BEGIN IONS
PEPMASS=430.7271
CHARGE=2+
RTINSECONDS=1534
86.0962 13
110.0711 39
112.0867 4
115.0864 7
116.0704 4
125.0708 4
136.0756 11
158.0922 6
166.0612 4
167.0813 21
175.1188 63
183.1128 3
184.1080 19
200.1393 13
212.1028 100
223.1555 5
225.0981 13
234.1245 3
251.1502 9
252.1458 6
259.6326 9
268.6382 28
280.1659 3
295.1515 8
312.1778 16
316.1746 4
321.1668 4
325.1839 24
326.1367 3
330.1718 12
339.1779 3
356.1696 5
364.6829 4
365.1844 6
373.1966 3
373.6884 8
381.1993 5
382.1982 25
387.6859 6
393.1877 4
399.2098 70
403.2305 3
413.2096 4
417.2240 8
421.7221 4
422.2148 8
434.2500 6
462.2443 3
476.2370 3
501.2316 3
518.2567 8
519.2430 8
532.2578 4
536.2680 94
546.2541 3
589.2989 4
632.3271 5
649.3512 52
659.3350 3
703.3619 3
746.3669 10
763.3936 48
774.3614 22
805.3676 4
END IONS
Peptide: PNLHSHR (50%) / PNLSHHR (20%)
Two adjacent residues could be the other way round.
Measured neutral mass: 859.440 Da
Annotation for the first candidate:
* 175.1188 = y1
* 312.1778 = y2
* 399.2098 = y3
* 536.2680 = y4
* 268.6382 = y4++
* 649.3512 = y5
* 763.3936 = y6
* 382.1982 = y6++
* 212.1028 = b2
* 325.1839 = b3
* 462.2443 = b4
* 158.0922 = y1-NH3
* 295.1515 = y2-NH3
* 381.1993 = y3-H2O
* 518.2567 = y4-H2O
* 519.2430 = y4-NH3
* 259.6326 = y4-H2O++
* 632.3271 = y5-NH3
* 316.1746 = y5-H2O++
* 746.3669 = y6-NH3
* 373.1966 = y6-H2O++
* 373.6884 = y6-NH3++
* 184.1080 = a2
* 434.2500 = a4
* 421.7221 = prec-H2O++
* 422.2148 = prec-NH3++
* 223.1555 = int(LH-CO)
* 225.0981 = int(HS)
* 251.1502 = int(LH)
* 86.0962 = Imm-L/I
* 110.0711 = Imm-H
* 112.0867 = Imm-R-NH3

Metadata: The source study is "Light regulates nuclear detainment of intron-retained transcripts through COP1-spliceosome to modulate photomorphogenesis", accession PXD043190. Species: Arabidopsis thaliana. The sample was digested using trypsin. Spectra were recorded on Orbitrap Fusion using HCD fragmentation.